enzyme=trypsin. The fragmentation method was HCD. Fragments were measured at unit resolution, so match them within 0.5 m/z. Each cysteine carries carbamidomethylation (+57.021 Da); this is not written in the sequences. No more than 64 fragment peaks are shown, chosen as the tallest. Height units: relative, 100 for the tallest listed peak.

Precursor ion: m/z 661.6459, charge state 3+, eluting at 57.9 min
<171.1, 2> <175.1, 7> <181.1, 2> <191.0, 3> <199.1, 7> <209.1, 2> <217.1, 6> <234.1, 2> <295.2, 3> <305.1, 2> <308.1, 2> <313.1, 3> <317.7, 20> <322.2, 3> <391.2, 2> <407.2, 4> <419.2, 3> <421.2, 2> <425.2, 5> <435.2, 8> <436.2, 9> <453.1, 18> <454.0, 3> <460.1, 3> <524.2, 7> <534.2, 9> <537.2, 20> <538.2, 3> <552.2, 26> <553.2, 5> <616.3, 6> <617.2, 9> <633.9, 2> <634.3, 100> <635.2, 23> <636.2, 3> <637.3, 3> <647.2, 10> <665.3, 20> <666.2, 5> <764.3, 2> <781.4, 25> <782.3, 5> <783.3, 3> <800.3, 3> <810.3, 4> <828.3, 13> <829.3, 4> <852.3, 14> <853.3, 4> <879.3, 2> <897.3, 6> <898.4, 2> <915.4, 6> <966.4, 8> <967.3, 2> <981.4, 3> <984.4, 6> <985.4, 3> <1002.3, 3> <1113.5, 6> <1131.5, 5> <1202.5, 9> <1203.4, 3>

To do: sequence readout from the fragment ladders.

With a charge of 3+, the precursor at m/z 661.6459 amounts to 1981.916 Da as a neutral molecule.

Here is the y series, read from the C-terminus and starting from water plus a proton (19.018):
y1 175.1: +156.1 = R
y2 322.2: +147.1 = F
y3 436.2: +114.0 = N
y4 537.2: +101.0 = T
y5 634.3: +97.1 = P
y6 781.4: +147.1 = F
y7 852.3: +70.9 = A
y8 981.4: +129.1 = E
From the final y ion to the full peptide (MH+): 1001.5 = an unread stretch

b fragments, read from the N-terminus, starting with one proton (1.007):
b ion 453.1: +452.1 = an unread stretch
b ion 552.2: +99.1 = V
b ion 665.3: +113.1 = L/I
b ion 828.3: +163.0 = Y
b ion 915.4: +87.1 = S
b ion 1002.3: +86.9 = S
b ion 1131.5: +129.2 = E
b ion 1202.5: +71.0 = A

These singly charged ions give only part of the sequence: <452.1>VLYSSEAFPTNFR. Each L may be isoleucine.

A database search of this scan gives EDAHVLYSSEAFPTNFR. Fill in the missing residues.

EDAH weighs 452.166, for the gap of 452.1.
Peptide mass: 1981.917 Da (calculated).

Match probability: 99%
Fragment ions:
y1 175.1
a2 217.1
y2-NH3 305.1
y5 2+ 317.7
y2 322.2
y6 2+ 391.2
y3-NH3 419.2
a4 425.2
b4-H2O 435.2
y3 436.2
b4 453.1
b4 isotope 454.0
a5 524.2
b5-H2O 534.2
y4 537.2
y4 isotope 538.2
b5 552.2
b5 isotope 553.2
y5-H2O 616.3
y5-NH3 617.2
y5 634.3
y5 isotope 635.2
b6-H2O 647.2
b6 665.3
y6-NH3 764.3
y6 781.4
y6 isotope 782.3
a7 800.3
b7-H2O 810.3
b7 828.3
b7 isotope 829.3
y7 852.3
y7 isotope 853.3
b8-H2O 897.3
b8-H2O isotope 898.4
b8 915.4
y8 981.4
b9-H2O 984.4
b9-H2O isotope 985.4
b9 1002.3
b10-H2O 1113.5
b10 1131.5
b11 1202.5
b11 isotope 1203.4